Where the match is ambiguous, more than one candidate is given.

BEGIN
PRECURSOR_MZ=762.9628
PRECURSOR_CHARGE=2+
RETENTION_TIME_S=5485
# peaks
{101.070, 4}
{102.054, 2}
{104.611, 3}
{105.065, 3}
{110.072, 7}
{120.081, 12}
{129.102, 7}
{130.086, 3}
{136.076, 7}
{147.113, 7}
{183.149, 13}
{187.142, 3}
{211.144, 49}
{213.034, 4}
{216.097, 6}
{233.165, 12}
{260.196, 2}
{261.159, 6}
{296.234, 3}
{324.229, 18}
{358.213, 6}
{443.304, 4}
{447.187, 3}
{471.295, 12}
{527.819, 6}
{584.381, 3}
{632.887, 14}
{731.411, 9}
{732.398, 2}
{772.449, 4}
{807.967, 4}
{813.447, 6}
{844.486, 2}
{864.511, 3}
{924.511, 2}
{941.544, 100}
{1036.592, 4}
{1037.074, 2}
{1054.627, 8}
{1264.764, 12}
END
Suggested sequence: FIPLIPIPERTTK
Conf.: 99%
Runners-up: none
Modifications: none; Chemical formula: C73H121N17O18; Theoretical neutral mass: 1523.9076 Da; Error: +2.3 ppm; Matched intensity: 81%; Backbone bonds with an ion: 7 of 12; Taxon: Mus musculus; Order not shown by the fragments: F1-I2, P8-T12
Annotation: 102.054 = immonium E, 120.081 = immonium F, 129.102 = y1-H2O, 130.086 = y1-NH3, 147.113 = y1, 183.149 = int(IP-CO), 211.144 = int(IP), 233.165 = a2, 261.159 = b2, 324.229 = int(IPL), 358.213 = b3, 443.304 = a4, 471.295 = b4, 527.819 = y9 2+, 584.381 = b5, 632.887 = y11 2+, 731.411 = y6, 844.486 = y7, 924.511 = y8-NH3, 941.544 = y8, 1054.627 = y9, 1264.764 = y11

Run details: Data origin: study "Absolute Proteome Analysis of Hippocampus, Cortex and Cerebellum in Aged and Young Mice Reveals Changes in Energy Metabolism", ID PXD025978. Species: Mus musculus. Enzyme: trypsin. Instrument: Q Exactive HF (fragmentation by HCD).